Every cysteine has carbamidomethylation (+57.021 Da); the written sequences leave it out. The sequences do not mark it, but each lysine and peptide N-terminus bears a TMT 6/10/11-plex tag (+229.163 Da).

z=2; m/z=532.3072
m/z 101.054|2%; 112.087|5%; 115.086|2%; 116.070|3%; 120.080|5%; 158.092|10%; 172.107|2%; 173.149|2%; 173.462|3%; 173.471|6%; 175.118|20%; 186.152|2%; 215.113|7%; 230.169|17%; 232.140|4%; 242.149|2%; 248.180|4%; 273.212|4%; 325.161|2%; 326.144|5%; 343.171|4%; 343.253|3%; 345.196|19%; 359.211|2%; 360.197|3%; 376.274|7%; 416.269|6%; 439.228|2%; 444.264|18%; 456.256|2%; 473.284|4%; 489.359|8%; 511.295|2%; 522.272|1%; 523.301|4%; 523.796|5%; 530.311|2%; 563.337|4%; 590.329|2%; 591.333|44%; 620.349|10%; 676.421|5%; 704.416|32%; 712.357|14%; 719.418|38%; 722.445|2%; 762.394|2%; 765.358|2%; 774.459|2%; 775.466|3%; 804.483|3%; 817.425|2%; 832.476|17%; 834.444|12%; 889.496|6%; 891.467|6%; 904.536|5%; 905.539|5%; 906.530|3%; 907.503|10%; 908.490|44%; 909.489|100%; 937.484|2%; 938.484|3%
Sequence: DVFLQGR (confidence 99%)
Mods: only the fixed ones
Elemental formula: C45[13C]4H79N12[15N]O13
Monoisotopic mass: 1062.6025 Da
Mass error: -2.5 ppm
Share of listed intensity explained: 51%
Peaks accounted for: imm R-NH3 = 112.087, imm F = 120.080, y1-NH3 = 158.092, y1 = 175.118, y2-NH3 = 215.113, cleaved tag = 230.169, y2 = 232.140, internal-LQ = 242.149, y3-NH3 = 343.171, b1 = 345.196, y3 = 360.197, a2 = 416.269, b2 = 444.264, y4-NH3 = 456.256, y4 = 473.284, precursor-H2O²⁺ = 523.301, precursor-NH3²⁺ = 523.796, a3 = 563.337, b3 = 591.333, y5 = 620.349, a4 = 676.421, b4 = 704.416, y6 = 719.418, a5 = 804.483, b5 = 832.476, b6 = 889.496

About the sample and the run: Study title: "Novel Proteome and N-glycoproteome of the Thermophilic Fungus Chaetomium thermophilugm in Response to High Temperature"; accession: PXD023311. Sample from Thermochaetoides thermophila. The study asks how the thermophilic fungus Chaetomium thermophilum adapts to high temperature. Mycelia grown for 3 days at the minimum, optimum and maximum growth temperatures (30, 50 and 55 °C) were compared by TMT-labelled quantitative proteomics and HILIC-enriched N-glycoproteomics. Digestion was done with trypsin. The fragmentation method was HCD, and the measurements were made on Q Exactive Plus.